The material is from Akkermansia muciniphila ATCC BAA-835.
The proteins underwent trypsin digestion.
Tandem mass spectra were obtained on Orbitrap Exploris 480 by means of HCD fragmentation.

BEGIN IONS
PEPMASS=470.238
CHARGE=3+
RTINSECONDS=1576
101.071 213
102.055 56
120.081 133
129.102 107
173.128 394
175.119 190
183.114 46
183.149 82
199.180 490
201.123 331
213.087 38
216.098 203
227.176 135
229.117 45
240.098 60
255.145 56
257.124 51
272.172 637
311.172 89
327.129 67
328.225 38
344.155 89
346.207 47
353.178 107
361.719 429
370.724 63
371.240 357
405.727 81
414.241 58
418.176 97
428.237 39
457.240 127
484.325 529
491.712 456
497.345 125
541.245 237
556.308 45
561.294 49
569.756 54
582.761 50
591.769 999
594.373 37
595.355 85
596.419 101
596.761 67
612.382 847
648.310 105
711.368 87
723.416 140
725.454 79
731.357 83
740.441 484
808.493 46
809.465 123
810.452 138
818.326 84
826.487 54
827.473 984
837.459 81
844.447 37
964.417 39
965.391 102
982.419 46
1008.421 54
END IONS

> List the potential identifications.
* LITVFGCGGDRDR (99%)

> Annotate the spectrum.
175.119 y1 +R, 418.176 y8(2+), 982.419 y9 +F, 491.712 y9(2+), 541.245 y10(2+) +V, 591.769 y11(2+) +T, 648.310 y12(2+) +I, 227.176 b2 +LI, 328.225 b3 +T, 428.237 y3-H2O, 818.326 y8-NH3, 965.391 y9-NH3, 582.761 y11-H2O(2+), 199.180 a2, 120.081 imm. F

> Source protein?
UDP-N-acetylmuramoyl-L-alanyl-D-glutamate--2,6-diaminopimelate ligase (murE, B2UPL3), residues 380 to 392.

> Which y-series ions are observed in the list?
y1, y8, y9, y10, y11 and y12.

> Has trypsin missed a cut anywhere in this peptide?
The missed-cleavage count is 1, with no cut after R11.

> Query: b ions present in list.
b2 and b3.